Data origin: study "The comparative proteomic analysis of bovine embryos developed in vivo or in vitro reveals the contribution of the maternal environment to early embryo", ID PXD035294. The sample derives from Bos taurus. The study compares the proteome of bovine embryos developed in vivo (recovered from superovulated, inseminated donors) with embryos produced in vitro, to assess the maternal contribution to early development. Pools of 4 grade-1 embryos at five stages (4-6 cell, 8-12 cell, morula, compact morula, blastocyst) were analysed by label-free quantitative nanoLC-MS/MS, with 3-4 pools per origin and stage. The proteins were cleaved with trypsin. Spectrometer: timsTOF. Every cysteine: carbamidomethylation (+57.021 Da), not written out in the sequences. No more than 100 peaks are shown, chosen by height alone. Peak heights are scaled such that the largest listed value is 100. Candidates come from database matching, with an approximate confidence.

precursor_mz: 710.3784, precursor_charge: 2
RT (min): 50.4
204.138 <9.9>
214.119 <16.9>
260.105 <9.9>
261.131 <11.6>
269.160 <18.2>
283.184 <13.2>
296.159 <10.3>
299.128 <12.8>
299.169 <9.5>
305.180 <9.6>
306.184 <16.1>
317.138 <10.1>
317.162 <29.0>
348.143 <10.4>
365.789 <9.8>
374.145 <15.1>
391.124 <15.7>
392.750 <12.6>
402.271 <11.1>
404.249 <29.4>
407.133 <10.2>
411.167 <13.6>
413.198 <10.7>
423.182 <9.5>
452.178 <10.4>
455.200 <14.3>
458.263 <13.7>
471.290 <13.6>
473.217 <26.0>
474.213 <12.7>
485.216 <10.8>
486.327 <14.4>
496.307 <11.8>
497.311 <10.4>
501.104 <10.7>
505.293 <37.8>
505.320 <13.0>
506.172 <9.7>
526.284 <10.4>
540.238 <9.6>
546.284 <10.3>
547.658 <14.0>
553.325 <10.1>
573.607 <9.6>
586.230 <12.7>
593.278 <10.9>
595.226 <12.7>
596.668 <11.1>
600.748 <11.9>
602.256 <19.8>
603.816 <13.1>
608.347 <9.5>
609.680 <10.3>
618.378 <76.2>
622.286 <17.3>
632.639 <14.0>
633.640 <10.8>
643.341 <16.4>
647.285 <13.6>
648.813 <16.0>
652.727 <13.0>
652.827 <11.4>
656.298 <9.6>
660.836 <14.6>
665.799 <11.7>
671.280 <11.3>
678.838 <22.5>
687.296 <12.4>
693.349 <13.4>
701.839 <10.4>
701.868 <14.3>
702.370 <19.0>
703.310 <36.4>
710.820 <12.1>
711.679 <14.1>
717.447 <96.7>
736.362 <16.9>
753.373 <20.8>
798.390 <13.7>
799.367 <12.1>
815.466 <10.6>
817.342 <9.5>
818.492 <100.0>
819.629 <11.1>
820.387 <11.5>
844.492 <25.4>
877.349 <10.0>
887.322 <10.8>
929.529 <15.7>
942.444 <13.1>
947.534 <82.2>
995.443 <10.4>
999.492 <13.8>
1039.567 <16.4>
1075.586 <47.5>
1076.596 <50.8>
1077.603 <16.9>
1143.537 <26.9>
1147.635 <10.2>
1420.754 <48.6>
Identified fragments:
y3 305.180
y4 404.249
y5 505.293
y6 618.378
y7 717.447
y8 818.492
y9 947.534
y10 1075.586
y11^2+ 603.816
y13^2+ 660.836
b3 214.119
b5 473.217
b6 602.256
b7 703.310
y9-18 929.529
b5-18 455.200
b10-17 999.492
precursor-17^2+ 701.868
int GGMQ 374.145
precursor-17^2+ M+1 702.370
y10 M+1 1076.596
y10 M+2 1077.603
Likeliest peptide: VGGMQETVLTVTGK [99%]
PTMs: none
Share of listed intensity explained: 43%
Bond coverage: 10 of 13
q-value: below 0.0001
From protein: Supervillin (SVIL, O46385)
Location: 1261-1274
Organism: Bos taurus
Residues the ladder does not order: T12-K14